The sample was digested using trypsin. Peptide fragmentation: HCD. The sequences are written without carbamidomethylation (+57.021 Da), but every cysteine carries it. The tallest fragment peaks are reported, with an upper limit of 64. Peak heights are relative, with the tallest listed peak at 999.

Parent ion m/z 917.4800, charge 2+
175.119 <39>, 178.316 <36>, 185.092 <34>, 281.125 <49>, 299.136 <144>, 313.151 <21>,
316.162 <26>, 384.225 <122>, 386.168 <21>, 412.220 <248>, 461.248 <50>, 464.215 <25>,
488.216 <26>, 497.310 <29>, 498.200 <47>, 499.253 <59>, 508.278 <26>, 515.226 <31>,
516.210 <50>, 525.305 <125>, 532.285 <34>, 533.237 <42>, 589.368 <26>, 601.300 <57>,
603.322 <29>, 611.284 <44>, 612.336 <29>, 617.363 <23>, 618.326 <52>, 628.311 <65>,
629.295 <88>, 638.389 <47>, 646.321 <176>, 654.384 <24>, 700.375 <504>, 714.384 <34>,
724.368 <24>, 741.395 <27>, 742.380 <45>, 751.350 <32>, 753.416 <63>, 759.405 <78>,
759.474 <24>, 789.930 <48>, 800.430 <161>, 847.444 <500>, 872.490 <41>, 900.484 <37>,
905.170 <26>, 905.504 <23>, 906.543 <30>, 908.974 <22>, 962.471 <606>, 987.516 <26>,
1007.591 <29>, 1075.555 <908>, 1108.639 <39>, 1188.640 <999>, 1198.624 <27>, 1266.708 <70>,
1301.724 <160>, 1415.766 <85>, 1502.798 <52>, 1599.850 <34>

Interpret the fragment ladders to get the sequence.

At charge 2+, a precursor m/z of 917.4800 gives a neutral mass of 1832.945 Da.

y series, C-terminal end first, starting from the mass of water plus a proton (19.018):
y1 175.119: +156.101 = R
y? 461.248: +286.129 = a stretch of undetermined residues
y? 532.285: +71.037 = A
y? 603.322: +71.037 = A
y? 700.375: +97.053 = P
y? 847.444: +147.069 = F
y? 962.471: +115.027 = D
y? 1075.555: +113.084 = L/I
y? 1188.640: +113.085 = L/I
y? 1301.724: +113.084 = L/I
y? 1415.766: +114.042 = N
y? 1502.798: +87.032 = S
y? 1599.850: +97.052 = P
Whole peptide (MH+) minus the last y ion: 234.10 = possibly A + Y, or F + S, or H + P (order not shown)

With a proton (1.007) as the starting point, the b ladder from the N-terminus reads:
b? 533.237: +532.230 = a stretch of undetermined residues
b? 646.321: +113.084 = L/I
b? 759.405: +113.084 = L/I
b? 872.490: +113.085 = L/I
b? 987.516: +115.026 = D

Combined: [234.10 Da]PSNLLLDFPAA[286.129 Da]R. These steps give only the mass of each gap. Each L may be isoleucine.

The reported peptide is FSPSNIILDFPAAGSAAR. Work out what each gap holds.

FS accounts for the 234.10 gap (calc. 234.100).
GSAA accounts for the 286.129 gap (calc. 286.128).
Total: 1832.942 Da calculated, 1832.945 Da from the precursor.

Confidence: confident
Identified fragments: y1+ (175.12), SP internal (185.09), PSN-H2O internal (281.13), PSN internal (299.14), SPSN internal (386.17), PSNI internal (412.22), y5+ (461.25), b5-H2O+ (515.23), b5-NH3+ (516.21), PSNII internal (525.31), y6+ (532.29), b5+ (533.24), y7+ (603.32), a6+ (618.33), b6-H2O+ (628.31), b6-NH3+ (629.30), PSNIIL internal (638.39), b6+ (646.32), y8+ (700.38), b7-H2O+ (741.40), b7-NH3+ (742.38), b7+ (759.41), y16++ (800.43), y9+ (847.44), b8+ (872.49), precursor-NH3++ (908.97), y10+ (962.47), b9+ (987.52), y11+ (1075.56), y12+ (1188.64), y13+ (1301.72), y14+ (1415.77), y15+ (1502.80), y16+ (1599.85)